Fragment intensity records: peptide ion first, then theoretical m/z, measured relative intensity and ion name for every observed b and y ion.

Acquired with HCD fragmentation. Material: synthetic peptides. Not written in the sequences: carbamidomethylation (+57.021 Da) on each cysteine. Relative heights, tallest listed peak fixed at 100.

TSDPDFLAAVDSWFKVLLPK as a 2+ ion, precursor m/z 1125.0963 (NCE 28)
147.113[6] <y1>
244.166[100] <y2>
304.114[8] <b3>
357.250[12] <y3>
470.334[12] <y4>
569.402[13] <y5>
663.262[15] <b6>
776.346[34] <b7>
847.383[13] <b8>
918.420[15] <b9>
973.543[69] <y17 2+>
1232.704[38] <y10>
1331.772[35] <y11>
1402.809[27] <y12>
1473.846[39] <y13>

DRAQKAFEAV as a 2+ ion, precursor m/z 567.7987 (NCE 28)
118.086[17] <y1>
189.123[28] <y2>
272.135[9] <b2>
318.166[11] <y3>
335.685[8] <b6 2+>
343.172[8] <b3>
409.219[17] <b7 2+>
465.234[21] <y4>
471.231[49] <b4>
473.741[58] <b8 2+>
509.259[100] <b9 2+>
510.285[58] <y9 2+>
536.271[5] <y5>
599.326[32] <b5>
664.366[6] <y6>
670.363[39] <b6>
817.432[33] <b7>
863.462[2] <y8>
946.474[22] <b8>
1017.511[3] <b9>

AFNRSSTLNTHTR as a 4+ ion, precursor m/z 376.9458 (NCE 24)
175.119[7] <y1>
207.116[6] <y3 2+>
219.113[6] <b2>
257.640[9] <y4 2+>
276.167[11] <y2>
314.662[10] <y5 2+>
371.204[10] <y6 2+>
391.543[2] <y10 3+>
413.226[24] <y3>
421.728[7] <y7 2+>
429.557[100] <y11 3+>
444.221[2] <b12 3+>
478.580[87] <y12 3+>
508.760[2] <y9 2+>
514.273[22] <y4>
628.316[43] <y5>
643.832[4] <y11 2+>
741.400[4] <y6>

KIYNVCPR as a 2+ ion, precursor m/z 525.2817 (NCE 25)
175.119[4] <y1>
242.186[15] <b2>
272.172[6] <y2>
404.692[2] <y6 2+>
405.250[4] <b3>
432.202[17] <y3>
461.234[2] <y7 2+>
519.293[1] <b4>
531.271[12] <y4>
618.361[4] <b5>
645.314[20] <y5>
778.392[3] <b6>
808.377[100] <y6>
875.444[1] <b7>
921.461[42] <y7>

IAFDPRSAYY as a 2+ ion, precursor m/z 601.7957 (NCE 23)
182.081[23] <y1>
185.128[64] <b2>
332.197[8] <b3>
345.145[10] <y2>
378.687[3] <y6 2+>
429.727[2] <b8 2+>
447.224[20] <b4>
503.214[1] <y4>
509.735[30] <y8 2+>
511.259[11] <b9 2+>
544.277[1] <b5>
545.254[6] <y9 2+>
659.315[1] <y5>
700.378[1] <b6>
756.367[100] <y6>
787.410[1] <b7>
858.447[14] <b8>
871.394[25] <y7>
1018.463[84] <y8>
1021.510[25] <b9>
1089.500[33] <y9>

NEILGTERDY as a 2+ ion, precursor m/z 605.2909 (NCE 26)
182.081[2] <y1>
244.093[99] <b2>
297.108[2] <y2>
342.153[1] <y5 2+>
357.177[90] <b3>
427.206[3] <y7 2+>
453.209[4] <y3>
457.241[1] <b8 2+>
470.261[10] <b4>
483.748[4] <y8 2+>
514.754[1] <b9 2+>
527.282[1] <b5>
548.269[1] <y9 2+>
582.252[7] <y4>
628.330[1] <b6>
683.299[11] <y5>
740.321[100] <y6>
853.405[99] <y7>
913.474[2] <b8>
966.489[40] <y8>
1028.501[1] <b9>
1095.532[1] <y9>